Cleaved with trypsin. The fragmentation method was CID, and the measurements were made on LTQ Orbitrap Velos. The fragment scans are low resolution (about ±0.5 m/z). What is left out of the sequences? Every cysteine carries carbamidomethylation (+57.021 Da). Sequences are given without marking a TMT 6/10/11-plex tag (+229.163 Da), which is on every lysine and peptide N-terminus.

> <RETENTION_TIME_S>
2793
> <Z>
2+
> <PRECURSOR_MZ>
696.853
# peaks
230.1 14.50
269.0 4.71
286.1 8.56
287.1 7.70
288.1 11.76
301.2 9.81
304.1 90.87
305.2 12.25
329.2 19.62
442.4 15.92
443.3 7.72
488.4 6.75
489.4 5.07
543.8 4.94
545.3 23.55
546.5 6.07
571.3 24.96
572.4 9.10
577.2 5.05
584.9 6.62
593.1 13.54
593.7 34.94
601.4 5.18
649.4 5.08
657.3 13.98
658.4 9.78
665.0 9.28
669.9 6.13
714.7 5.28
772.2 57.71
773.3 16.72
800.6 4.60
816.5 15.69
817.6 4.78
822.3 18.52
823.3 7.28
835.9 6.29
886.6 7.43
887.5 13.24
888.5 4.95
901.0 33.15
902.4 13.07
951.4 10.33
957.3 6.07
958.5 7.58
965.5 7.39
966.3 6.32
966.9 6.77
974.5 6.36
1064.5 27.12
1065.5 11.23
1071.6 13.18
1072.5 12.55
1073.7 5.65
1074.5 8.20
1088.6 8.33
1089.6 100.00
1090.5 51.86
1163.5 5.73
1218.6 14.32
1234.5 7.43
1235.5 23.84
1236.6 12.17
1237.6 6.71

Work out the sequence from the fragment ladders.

Precursor record: m/z 696.853 | charge 2+ | neutral mass 1391.691 Da.

y ladder, read from the C-terminal end, beginning with water plus a proton (19.018):
y2 304.1: +285.1 = possibly E + R, or V + W
y 577.2: +273.1 = possibly C(+57.02) + L/I, or S + W
y 822.3: +245.1 = possibly M + N
y 951.4: +129.1 = E
y 1064.5: +113.1 = L/I
Last y -> MH+ (whole peptide): 328.2 = V with the terminal +229.16

b ions in order from the N-terminus, measured from a proton (1.007):
b1 329.2: +328.2 = V with the terminal +229.16
b2 442.4: +113.2 = L/I
b3 571.3: +128.9 = E
b5 816.5: +245.2 = possibly M + N
b6 887.5: +71.0 = A
b7 974.5: +87.0 = S
b8 1089.6: +115.1 = D
b9 1218.6: +129.0 = E
MH+ less water exceeds the last b ion by 156.1, corresponding to R

Putting the steps together: VLE<245.2>ASDER. This is not a full sequence. L stands for leucine or isoleucine, which have the same mass.

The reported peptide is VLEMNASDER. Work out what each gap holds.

245.2: MN, 245.083 by calculation
Whole peptide: calculated 1391.692 Da, measured 1391.691.

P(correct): 99%
Marked peaks: 286.1 [y2-18], 301.2 [a1], 304.1 [y2], 329.2 [b1], 442.4 [b2], 571.3 [b3], 572.4 [b3 iso1], 577.2 [y5], 816.5 [b5], 817.6 [b5 iso1], 822.3 [y7], 823.3 [y7 iso1], 887.5 [b6], 888.5 [b6 iso1], 951.4 [y8], 974.5 [b7], 1064.5 [y9], 1065.5 [y9 iso1], 1071.6 [b8-18], 1089.6 [b8], 1090.5 [b8 iso1], 1218.6 [b9]